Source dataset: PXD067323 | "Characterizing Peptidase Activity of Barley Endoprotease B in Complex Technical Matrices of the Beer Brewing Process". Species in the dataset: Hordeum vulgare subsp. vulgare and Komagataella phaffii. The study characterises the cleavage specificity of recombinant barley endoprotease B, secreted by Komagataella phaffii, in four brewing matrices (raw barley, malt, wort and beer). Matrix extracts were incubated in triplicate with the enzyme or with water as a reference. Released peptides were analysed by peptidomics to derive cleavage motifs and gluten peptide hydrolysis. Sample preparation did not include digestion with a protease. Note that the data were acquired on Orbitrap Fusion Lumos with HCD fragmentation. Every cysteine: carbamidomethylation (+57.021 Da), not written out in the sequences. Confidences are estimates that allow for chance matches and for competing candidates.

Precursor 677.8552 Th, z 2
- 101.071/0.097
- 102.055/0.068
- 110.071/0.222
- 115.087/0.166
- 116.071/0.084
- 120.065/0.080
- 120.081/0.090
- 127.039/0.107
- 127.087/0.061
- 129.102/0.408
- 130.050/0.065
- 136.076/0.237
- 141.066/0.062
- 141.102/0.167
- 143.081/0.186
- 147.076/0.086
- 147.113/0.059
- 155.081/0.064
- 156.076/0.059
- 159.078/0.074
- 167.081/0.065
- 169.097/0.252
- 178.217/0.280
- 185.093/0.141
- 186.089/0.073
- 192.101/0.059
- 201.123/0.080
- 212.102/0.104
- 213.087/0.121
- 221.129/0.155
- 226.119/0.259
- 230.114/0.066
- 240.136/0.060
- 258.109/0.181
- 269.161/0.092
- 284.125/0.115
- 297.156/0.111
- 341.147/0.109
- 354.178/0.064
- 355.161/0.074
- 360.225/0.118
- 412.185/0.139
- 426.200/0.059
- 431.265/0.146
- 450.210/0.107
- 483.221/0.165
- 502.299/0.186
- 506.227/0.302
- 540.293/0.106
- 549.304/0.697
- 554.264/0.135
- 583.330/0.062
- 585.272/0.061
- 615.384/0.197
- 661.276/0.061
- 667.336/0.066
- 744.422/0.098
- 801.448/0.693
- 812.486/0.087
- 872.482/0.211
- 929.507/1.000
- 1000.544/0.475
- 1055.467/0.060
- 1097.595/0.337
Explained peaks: y1 (147.113); y4 (360.225); y5 (431.265); y6 (502.299); y7 (615.384); y8 (744.422); y9 (801.448); y10 (872.482); y11 (929.507); y12 (1000.544); y13 (1097.595); y13^2+ (549.304); b2 (143.081); b3 (258.109); b4 (355.161); b5 (426.200); b6 (483.221); b7 (554.264); y1-H2O (129.102); y13-H2O^2+ (540.293); a2 (115.087); a3 (230.114); internal PA-CO (141.102); internal PA (169.097); internal DP-CO (185.093); internal GAG (186.089); internal DP (213.087); internal PAG (226.119); internal ADP (284.125); internal PAGA (297.156); internal DPAG (341.147); internal PAGAG (354.178); imm(E) (102.055)
Putative peptide: AADPAGAGEIAAGGVK
Assignment confidence: high
Molecular formula: C57H95N17O21; Theoretical neutral mass: 1353.6888 Da; Bond coverage: 12 of 15; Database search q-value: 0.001; Observed mass: 1353.696 Da; Order not shown by the fragments: G13-V15